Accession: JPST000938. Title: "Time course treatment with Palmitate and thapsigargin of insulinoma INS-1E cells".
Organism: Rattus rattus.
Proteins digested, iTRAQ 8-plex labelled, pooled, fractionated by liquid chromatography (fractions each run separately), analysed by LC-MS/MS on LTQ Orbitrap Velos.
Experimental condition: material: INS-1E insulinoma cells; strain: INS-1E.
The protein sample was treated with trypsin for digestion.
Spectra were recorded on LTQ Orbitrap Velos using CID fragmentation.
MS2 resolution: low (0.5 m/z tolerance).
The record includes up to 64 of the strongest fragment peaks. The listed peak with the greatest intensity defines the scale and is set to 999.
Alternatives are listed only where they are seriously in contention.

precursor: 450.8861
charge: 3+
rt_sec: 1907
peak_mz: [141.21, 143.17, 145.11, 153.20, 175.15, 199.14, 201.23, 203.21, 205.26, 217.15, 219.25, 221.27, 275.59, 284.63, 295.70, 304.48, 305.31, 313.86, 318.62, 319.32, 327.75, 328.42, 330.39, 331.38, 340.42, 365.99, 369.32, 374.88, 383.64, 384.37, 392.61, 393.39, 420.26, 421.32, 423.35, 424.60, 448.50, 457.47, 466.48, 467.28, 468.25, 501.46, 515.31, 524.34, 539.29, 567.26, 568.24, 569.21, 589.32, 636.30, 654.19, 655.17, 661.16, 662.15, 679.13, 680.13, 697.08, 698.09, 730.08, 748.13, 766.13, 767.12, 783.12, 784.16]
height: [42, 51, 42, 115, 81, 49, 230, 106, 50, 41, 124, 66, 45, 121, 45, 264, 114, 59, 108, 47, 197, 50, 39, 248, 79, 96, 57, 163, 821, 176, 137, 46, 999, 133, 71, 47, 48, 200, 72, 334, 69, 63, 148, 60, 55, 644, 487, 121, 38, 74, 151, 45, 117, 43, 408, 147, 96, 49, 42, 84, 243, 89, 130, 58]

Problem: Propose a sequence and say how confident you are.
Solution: (+304.21)-DFSETYER [99%]

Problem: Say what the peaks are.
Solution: y1 (175.15); y4(2+) (284.63); b4-H2O(2+) or y6-H2O(2+) (383.64); y6(2+) or b4(2+) (392.61); b1 (420.26); b1 M+1 (421.32); y3 (467.28); y3 M+1 (468.25); b6-H2O(2+) (515.31); b6(2+) (524.34); a2 (539.29); b2 (567.26); b3-H2O (636.30); b3 (654.19); b3 M+1 (655.17)

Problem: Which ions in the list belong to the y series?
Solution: y1, y3 and y4.

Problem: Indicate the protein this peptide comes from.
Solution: Protein HEXIM1 (Hexim1, Q5M9G1, Rattus norvegicus), residues 263 to 270.